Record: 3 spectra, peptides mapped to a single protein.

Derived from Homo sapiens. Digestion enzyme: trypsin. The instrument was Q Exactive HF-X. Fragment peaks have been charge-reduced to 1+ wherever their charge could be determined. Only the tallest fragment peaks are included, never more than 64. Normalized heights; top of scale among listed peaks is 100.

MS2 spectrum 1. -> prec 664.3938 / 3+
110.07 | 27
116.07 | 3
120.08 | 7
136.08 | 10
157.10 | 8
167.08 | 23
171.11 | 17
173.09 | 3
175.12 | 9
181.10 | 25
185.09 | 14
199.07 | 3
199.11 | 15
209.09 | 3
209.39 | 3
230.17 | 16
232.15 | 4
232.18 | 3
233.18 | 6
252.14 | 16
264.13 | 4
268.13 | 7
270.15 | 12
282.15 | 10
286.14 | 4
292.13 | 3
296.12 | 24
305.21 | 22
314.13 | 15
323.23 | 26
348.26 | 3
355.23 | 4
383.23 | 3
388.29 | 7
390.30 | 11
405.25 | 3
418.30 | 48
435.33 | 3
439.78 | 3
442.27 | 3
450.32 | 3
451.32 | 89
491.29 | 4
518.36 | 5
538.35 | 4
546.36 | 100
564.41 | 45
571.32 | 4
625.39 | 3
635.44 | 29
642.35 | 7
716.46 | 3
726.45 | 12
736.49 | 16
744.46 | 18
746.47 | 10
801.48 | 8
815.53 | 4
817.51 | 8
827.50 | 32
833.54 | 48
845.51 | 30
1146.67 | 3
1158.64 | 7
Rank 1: (tmtpro)-IQPTTPSEPTAIK(tmtpro)
ID confidence: confident, 99%
Assigned peaks: {"b2": 546.36, "y1": 451.32, "b1": 418.30, "y5": 833.54, "y2": 564.41, "b5-H2O": 827.50, "b5": 845.51, "y3": 635.44, "internal PT-H2O": 181.10, "internal PSE-H2O": 296.12, "internal PS-H2O": 167.08, "whole tag": 305.21, "b4": 744.46, "internal PT-CO": 171.11, "internal PTA-H2O": 252.14, "y4": 736.49, "internal PSE": 314.13, "internal PT": 199.11, "internal PS": 185.09, "internal PTA": 270.15, "b4-H2O": 726.45, "a1": 390.30, "internal PS-CO": 157.10, "a5": 817.51, "internal TPS-H2O": 268.13, "b8": 1158.64, "a2": 518.36, "y5-H2O": 815.53, "internal TPS": 286.14, "y8": 1146.67, "a4": 716.46, "internal TA": 173.09, "internal PTAI": 383.23}

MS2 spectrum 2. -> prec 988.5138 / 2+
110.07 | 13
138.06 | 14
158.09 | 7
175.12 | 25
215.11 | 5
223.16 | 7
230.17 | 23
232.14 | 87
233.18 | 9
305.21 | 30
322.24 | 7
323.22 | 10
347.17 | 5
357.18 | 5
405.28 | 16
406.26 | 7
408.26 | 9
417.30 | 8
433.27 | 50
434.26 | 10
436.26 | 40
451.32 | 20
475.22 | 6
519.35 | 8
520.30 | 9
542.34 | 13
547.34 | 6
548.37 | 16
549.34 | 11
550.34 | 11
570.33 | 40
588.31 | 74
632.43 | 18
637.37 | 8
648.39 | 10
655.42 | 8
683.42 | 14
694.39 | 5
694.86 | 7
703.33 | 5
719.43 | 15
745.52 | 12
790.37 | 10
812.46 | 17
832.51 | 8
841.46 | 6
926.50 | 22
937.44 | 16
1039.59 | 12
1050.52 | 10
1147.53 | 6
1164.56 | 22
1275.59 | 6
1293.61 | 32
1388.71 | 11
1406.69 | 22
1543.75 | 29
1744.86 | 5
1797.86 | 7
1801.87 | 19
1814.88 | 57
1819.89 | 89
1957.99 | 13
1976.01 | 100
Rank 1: (tmtpro)-QHIENLFSDLQDGR
ID confidence: confident, 99%
Assigned peaks: {"precursor": 1976.01, "y2": 232.14, "y5": 588.31, "b1": 433.27, "b2": 570.33, "y11": 1293.61, "whole tag": 305.21, "y13": 1543.75, "y1": 175.12, "b5": 926.50, "y10": 1164.56, "y12": 1406.69, "b4": 812.46, "y8": 937.44, "a1": 405.28, "b3": 683.42, "a2": 542.34, "imm. H": 110.07, "b6": 1039.59, "b9": 1388.71, "y9": 1050.52, "y7": 790.37, "a3": 655.42, "b9 2+": 694.86, "y1-NH3": 158.09, "y10-NH3": 1147.53, "y4": 475.22, "y11-H2O": 1275.59, "y2-NH3": 215.11, "y3": 347.17, "y6": 703.33, "internal IEN": 357.18}

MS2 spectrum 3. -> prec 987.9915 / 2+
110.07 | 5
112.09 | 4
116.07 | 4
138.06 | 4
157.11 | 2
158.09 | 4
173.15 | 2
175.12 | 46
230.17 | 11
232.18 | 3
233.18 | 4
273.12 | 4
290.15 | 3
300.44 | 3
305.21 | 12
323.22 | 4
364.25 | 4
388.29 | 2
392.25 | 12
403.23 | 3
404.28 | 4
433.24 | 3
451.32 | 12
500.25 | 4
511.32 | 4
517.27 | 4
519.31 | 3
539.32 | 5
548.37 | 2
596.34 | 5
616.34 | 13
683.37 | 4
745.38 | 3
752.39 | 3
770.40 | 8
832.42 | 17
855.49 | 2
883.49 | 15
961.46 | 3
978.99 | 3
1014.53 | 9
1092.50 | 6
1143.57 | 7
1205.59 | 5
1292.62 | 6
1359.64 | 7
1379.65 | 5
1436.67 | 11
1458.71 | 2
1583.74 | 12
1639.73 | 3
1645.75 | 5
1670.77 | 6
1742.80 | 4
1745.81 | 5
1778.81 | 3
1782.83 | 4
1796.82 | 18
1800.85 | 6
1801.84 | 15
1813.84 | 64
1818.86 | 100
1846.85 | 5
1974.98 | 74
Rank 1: (tmtpro)-SFGSSLMESEVNLDR
ID confidence: confident, 99%
Assigned peaks: {"precursor": 1974.98, "y1": 175.12, "y7": 832.42, "b6": 883.49, "y5": 616.34, "b1": 392.25, "whole tag": 305.21, "y14": 1583.74, "y13": 1436.67, "b7": 1014.53, "b5": 770.40, "b8": 1143.57, "b10": 1359.64, "y9": 1092.50, "y11": 1292.62, "y10": 1205.59, "y12": 1379.65, "b3": 596.34, "b2": 539.32, "y4": 517.27, "a1": 364.25, "y4-NH3": 500.25, "b4": 683.37, "imm. R-NH3": 112.09, "a2": 511.32, "y2-NH3": 273.12, "y1-NH3": 158.09, "y2": 290.15, "y8": 961.46, "precursor-H2O 2+": 978.99, "y3": 403.23, "b5-H2O": 752.39, "y6": 745.38, "y1-H2O": 157.11, "a6": 855.49, "b11": 1458.71}

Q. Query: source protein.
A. Dystrophin (DMD, P11532).